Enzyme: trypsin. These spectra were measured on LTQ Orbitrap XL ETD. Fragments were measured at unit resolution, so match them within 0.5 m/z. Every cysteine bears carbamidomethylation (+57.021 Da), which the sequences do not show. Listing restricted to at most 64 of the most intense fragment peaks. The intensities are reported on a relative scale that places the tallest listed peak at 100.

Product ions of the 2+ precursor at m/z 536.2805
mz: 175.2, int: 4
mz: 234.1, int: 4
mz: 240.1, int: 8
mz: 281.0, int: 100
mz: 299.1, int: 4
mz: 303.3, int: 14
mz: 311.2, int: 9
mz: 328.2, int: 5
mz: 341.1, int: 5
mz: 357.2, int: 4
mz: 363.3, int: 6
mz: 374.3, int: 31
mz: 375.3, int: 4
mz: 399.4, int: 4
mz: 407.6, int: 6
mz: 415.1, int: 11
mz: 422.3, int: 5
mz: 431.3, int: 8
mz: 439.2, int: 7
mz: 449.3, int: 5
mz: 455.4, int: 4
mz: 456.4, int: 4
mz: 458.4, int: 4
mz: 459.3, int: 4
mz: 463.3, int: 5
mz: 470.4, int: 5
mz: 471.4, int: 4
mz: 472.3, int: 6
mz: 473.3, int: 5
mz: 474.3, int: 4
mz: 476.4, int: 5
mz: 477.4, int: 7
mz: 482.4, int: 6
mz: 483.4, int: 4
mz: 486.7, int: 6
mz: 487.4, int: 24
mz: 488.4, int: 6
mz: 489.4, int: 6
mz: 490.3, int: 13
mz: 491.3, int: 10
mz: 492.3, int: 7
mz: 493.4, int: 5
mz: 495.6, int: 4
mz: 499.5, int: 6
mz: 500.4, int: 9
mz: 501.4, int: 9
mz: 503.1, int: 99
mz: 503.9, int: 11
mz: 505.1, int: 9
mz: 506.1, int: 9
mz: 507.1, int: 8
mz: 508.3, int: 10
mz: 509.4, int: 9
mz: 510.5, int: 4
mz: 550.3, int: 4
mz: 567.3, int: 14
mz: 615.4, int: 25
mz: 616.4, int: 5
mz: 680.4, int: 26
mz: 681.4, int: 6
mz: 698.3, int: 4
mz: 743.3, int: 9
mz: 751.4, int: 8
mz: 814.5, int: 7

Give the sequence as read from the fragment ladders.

The precursor ion (m/z 536.2805, charge 2+) has a neutral mass of 1070.546 Da.

Series: y; read from: C-terminus; start: water plus a proton (19.018):
y1 175.2: +156.2 = R
y2 303.3: +128.1 = K/Q
y3 374.3: +71.0 = A
y4 487.4: +113.1 = L/I
y5 615.4: +128.0 = K/Q
y6 743.3: +127.9 = K/Q
y7 814.5: +71.2 = A
What remains between the final y ion and the whole peptide (MH+)? 257.1 = a mass that would fit A + W, or C(+57.02) + P, or E + K/Q, or R + T

Sequence with mass gaps: <gap 257.1>A(K/Q)(K/Q)LA(K/Q)R. L = Leu or Ile.

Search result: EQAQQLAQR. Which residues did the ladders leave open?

The gap of 257.1 is EQ, calculated 257.101.
Its calculated mass is 1070.547 Da, and the precursor gives 1070.546.

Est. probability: 99%
Matched peaks:
y_1+: 175.2
b_2-H2O+: 240.1
y_2+: 303.3
b_3-H2O+: 311.2
y_3-NH3+: 357.2
y_3+: 374.3
y_3+ 13C: 375.3
b_4-H2O+: 439.2
y_4+: 487.4
y_4+ 13C: 488.4
b_5-H2O+: 567.3
y_5+: 615.4
y_5+ 13C: 616.4
b_6-H2O+: 680.4
b_6+: 698.3
y_6+: 743.3
b_7-H2O+: 751.4
y_7+: 814.5